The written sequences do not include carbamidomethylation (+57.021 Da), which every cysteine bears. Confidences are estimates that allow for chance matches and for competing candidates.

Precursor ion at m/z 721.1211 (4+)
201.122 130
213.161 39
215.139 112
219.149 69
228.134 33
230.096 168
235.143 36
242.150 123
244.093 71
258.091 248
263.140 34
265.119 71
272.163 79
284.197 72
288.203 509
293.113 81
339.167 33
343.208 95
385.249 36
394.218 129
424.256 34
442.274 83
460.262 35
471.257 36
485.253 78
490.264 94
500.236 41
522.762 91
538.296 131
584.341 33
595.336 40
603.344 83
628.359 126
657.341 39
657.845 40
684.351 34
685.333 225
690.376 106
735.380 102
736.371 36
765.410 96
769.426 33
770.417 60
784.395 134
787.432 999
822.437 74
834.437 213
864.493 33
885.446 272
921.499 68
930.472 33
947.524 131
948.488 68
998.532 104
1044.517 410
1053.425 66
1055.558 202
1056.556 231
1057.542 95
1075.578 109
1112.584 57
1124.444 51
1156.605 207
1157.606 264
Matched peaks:
y7	787.432
y2	288.203
y9	1044.517
internal PC	258.091
b7	834.437
internal PC-CO	230.096
b9++	538.296
b8	947.524
b2	201.122
y7++	394.218
internal LQ	242.150
b9	1075.578
y6	690.376
b6	735.380
y4	490.264
y9++	522.762
y5	603.344
internal YE	293.113
internal YE-CO	265.119
internal DQ	244.093
y7-NH3	770.417
internal PSLSD	500.236
internal VL	213.161
internal VY-CO	235.143
internal KDQV	471.257
internal VY	263.140
internal QV	228.134
y7-H2O	769.426
Assignment: LSYKDQVLQLVYENGSPCPSLSDLR (probable, 90%)
Intensity explained: 56%; Cleavages seen: 11 of 24; From protein: Cation-independent mannose-6-phosphate receptor (Igf2r, Q07113); Residues: 1574-1598; Observed mass: 2880.455 Da; Order not shown by the fragments: L1-S2, Y3-Q6, L10-S16, P17-C18, S22-D23, L24-R25

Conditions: Material from Mus musculus was analysed. The sample: strain: GAN-KP gastric cancer cells; material: extracellular vesicles from conditioned medium. Cleaved with trypsin. MS instrument: Q Exactive.